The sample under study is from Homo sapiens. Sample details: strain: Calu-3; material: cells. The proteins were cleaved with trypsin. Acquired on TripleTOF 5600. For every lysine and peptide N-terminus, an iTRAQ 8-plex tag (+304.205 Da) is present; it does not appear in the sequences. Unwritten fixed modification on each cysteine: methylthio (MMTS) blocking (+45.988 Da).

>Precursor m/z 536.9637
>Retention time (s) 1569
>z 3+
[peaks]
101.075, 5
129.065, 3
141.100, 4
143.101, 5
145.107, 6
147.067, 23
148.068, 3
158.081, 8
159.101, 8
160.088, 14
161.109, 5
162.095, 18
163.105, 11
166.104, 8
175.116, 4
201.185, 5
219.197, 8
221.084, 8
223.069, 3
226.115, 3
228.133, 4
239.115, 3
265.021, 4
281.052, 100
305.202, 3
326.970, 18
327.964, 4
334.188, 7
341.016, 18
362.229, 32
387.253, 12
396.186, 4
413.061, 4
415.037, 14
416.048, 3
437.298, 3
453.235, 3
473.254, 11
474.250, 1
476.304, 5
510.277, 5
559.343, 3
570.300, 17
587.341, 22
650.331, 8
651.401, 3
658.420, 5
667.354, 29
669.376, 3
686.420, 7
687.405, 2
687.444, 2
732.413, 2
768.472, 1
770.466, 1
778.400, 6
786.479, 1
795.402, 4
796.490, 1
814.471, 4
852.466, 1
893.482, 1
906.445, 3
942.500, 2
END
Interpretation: GPQVQQPPPSNR
Conf.: 0.99
Modifications: only the fixed ones | Monoisotopic mass: 1607.8687 Da | Error: +0.4 ppm | Explained intensity: 30% | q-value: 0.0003 | From protein: Protein transport protein Sec23A (SEC23A, Q15436) | Observed mass: 1607.869 Da
Fragment matches: 175.116: y1 | 473.254: y4 | 570.300: y5 | 667.354: y6 | 795.402: y7 | 362.229: b1 | 587.341: b3 | 686.420: b4 | 814.471: b5 | 650.331: y6-NH3 | 906.445: y8-NH3 | 453.235: y8-H2O²⁺ | 669.376: b4-NH3 | 559.343: a3 | 658.420: a4 | 786.479: a5 | 396.186: int PPSN